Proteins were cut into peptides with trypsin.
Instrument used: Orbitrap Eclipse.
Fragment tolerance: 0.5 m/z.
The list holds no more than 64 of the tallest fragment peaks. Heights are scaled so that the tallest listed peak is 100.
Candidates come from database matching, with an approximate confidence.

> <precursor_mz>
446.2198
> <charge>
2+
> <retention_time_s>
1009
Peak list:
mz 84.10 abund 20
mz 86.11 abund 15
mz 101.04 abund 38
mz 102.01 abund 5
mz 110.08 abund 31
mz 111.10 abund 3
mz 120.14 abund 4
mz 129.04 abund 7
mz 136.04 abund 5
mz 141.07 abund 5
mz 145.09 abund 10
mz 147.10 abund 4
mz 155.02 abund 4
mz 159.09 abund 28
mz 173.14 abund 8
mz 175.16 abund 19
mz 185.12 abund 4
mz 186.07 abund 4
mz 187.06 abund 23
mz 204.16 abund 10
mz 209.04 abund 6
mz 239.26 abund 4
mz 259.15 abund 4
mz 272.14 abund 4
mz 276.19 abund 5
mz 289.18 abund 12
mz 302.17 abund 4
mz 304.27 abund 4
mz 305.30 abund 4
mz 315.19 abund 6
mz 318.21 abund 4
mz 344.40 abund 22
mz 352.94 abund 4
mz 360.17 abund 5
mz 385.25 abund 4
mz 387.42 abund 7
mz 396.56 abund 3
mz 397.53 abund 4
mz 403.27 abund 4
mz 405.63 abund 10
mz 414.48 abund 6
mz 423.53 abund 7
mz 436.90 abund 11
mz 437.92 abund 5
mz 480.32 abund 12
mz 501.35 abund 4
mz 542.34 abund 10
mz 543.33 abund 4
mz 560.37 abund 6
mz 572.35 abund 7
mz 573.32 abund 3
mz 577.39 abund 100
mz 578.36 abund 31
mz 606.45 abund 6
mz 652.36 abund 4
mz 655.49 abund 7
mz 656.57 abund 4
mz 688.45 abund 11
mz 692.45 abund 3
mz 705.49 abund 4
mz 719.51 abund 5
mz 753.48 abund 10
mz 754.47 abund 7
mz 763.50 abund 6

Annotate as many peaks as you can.
175.16 = y1, 276.19 = y2, 480.32 = y4, 577.39 = y5, 289.18 = y5^2, 705.49 = y6, 187.06 = b2, 315.19 = b3, 259.15 = y2-17, 560.37 = y5-17, 688.45 = y6-17, 344.40 = y6-18^2, 159.09 = a2, 120.14 = Imm-F, 578.36 = y5+i

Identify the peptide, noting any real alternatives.
DAQPGFTR 0.99

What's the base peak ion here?
The peak at m/z 577.39 is the ion y5, which here means the last 5 residues (PGFTR), charge 1+.